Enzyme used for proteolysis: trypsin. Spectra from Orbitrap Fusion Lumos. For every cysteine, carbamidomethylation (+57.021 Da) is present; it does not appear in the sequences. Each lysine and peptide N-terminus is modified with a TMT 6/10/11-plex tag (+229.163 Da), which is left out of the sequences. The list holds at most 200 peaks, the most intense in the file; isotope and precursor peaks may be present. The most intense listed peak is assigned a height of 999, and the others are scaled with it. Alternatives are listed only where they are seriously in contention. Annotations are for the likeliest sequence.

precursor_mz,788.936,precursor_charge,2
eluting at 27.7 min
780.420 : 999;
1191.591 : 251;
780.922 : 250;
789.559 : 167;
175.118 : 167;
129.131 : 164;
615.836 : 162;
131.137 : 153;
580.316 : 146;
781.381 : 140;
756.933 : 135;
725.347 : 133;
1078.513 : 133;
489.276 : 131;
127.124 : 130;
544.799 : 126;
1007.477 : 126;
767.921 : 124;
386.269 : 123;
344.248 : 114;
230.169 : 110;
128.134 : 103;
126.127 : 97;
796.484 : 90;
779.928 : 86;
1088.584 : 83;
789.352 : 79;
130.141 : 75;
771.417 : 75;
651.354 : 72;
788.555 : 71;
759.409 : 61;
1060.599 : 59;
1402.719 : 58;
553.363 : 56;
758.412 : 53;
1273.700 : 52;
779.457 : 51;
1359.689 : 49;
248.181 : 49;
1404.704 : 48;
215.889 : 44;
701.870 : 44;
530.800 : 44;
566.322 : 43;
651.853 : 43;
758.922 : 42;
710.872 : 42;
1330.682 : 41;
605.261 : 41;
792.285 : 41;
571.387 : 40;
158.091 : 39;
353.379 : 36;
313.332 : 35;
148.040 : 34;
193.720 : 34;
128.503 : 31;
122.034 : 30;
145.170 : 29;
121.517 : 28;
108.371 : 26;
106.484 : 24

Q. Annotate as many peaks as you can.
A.
y1 175.118
y5 489.276
y7 781.381
y9 1007.477
y10 1078.513
y11 1191.591
b1 386.269
b5 796.484
b7 1088.584
b7++ 544.799
b8++ 580.316
b9++ 615.836
b10++ 651.354
y1-NH3 158.091
b3-NH3 553.363
b5-NH3 779.457
a7 1060.599
precursor-H2O++ 779.928
precursor-NH3++ 780.420
whole tag 230.169
tag reporter 126.127
tag reporter 127.124
tag reporter 128.134
tag reporter 129.131
tag reporter 130.141
tag reporter 131.137
b10++ isotope 651.853
precursor-NH3++ isotope 780.922

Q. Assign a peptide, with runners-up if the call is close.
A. RLAPEYEAAATR - 99%

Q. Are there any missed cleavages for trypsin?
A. Cleavage was missed after R1, for a total of 1.

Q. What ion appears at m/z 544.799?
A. m/z 544.799, ion b7++, the first 7 residues (RLAPEYE), charge 2+.